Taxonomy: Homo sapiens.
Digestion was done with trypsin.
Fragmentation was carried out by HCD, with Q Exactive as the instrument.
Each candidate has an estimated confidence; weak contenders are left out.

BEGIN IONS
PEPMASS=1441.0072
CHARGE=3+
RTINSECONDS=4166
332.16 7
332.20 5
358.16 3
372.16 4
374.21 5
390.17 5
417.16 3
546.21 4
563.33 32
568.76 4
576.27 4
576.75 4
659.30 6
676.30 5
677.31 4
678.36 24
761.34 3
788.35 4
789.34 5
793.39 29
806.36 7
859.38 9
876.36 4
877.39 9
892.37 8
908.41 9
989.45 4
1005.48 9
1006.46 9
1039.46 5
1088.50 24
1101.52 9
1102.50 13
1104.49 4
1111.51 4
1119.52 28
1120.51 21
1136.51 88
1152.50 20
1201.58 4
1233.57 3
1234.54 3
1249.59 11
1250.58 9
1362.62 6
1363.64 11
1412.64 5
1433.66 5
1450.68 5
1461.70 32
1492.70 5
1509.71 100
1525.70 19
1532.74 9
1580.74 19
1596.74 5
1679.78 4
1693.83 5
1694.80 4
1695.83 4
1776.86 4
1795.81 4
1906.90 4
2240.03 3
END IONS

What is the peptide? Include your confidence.
LFAEDTEAKNPFSTQDTDLDLEM(+15.99)LAPYIPMDDDFQLR
Certainty: 0.99

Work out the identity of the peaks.
y4 (563.33), y5 (678.36), y6 (793.39), y7 (908.41), y8 (1039.46), y9 (1136.51), y9(2+) (568.76), y10 (1249.59), y11 (1412.64), y12 (1509.71), y13 (1580.74), y14 (1693.83), b3 (332.20), b5 (576.27), b6 (677.31), b7 (806.36), b8 (877.39), b9 (1005.48), b10 (1119.52), b12 (1363.64), b13 (1450.68), b15 (1679.78), y12-17 (1492.70), y15-64 (1776.86), b6-18 (659.30), b7-18 (788.35), b8-18 (859.38), b10-18 (1101.52), b10-17 (1102.50), b13-17 (1433.66), b20-17(2+) (1111.51), b24-17(2+) (1362.62), int. PFS (332.16), int. DLE (358.16), int. LEM(+15.99)-18 (372.16), int. PYI (374.21), int. LEM(+15.99) (390.17), int. AEDT (417.16), int. PFSTQD (676.30)

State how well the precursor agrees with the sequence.
Calculation gives m/z 1440.9995, hence an error of +5.4 ppm.

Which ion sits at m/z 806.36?
m/z: 806.36 | Ion: b7 | Description: the first 7 residues (LFAEDTE), charge 1+

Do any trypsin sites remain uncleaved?
The enzyme failed to cut after K9, giving a count of 1.

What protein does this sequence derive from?
Hypoxia-inducible factor 1-alpha (HIF1A, Q16665), residues 539 to 575.